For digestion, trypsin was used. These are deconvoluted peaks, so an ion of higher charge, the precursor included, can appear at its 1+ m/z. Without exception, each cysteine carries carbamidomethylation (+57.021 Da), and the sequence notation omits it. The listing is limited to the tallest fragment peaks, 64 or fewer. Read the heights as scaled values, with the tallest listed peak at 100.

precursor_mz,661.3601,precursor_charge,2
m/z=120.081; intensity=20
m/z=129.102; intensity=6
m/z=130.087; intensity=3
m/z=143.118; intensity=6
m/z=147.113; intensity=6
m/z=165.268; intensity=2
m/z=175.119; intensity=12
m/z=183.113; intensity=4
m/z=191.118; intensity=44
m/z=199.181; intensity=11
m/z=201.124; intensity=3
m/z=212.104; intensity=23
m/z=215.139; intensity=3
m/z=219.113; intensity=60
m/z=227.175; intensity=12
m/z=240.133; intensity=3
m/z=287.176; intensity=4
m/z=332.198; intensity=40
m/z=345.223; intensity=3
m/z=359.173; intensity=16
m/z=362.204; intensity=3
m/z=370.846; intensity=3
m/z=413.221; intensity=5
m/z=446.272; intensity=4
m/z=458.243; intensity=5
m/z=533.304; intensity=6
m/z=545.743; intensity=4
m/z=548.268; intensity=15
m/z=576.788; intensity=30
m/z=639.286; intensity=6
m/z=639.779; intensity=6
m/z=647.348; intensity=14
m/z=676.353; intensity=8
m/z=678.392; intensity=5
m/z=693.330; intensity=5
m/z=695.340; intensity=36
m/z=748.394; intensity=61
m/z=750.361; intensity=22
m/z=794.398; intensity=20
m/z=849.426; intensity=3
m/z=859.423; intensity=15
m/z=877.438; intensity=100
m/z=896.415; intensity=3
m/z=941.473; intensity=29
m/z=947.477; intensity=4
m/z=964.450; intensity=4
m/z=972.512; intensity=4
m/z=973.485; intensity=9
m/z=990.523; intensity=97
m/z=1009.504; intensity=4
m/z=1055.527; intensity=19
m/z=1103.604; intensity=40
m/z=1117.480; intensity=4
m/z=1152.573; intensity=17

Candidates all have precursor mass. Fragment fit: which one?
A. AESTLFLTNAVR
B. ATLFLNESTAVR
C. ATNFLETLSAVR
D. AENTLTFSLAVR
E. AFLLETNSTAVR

E fits best.

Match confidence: confident
Fragment matches: 120.081 is imm(F) | 175.119 is y1 | 191.118 is a2 | 199.181 is LL-CO internal | 219.113 is b2 | 227.175 is LL internal | 332.198 is b3 | 345.223 is y3 | 446.272 is y4 | 533.304 is y5 | 647.348 is y6 | 748.394 is y7 | 859.423 is b8-NH3 | 877.438 is y8 | 972.512 is y9-H2O | 990.523 is y9 | 1103.604 is y10